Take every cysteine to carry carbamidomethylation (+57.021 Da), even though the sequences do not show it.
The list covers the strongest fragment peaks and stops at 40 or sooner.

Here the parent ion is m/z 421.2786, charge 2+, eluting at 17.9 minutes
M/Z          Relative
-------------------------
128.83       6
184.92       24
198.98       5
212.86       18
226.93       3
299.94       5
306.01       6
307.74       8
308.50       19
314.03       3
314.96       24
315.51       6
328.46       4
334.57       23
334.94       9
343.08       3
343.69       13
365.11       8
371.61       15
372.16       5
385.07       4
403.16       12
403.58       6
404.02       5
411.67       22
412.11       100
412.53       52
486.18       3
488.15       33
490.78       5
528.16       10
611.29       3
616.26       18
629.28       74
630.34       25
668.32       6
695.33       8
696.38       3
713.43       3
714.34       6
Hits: {"VLTGKPVK": "95%"}
Mods: none; Elemental formula: C39H72N10O10; Precursor mass error: -0.8 ppm
Assigned peaks: y3 (343.08) | y5 (528.16) | y6 (629.28) | y6(2+) (314.96) | y7(2+) (371.61) | b2 (212.86) | b3 (314.03) | b7 (695.33) | y6-H2O (611.29) | a2 (184.92) | precursor-H2O(2+) (412.11) | y6 M+1 (630.34) | b7 M+1 (696.38)

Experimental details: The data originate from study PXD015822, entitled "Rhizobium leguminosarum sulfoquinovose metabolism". Sample origin: Rhizobium cf. leguminosarum. Recorded for this sample: material: whole cell lysate; treatment: sulfoquinovose. The proteins underwent trypsin digestion. Which instrument and fragmentation? LTQ Orbitrap Elite and CID. Expect fragment mass errors of up to 0.5 m/z.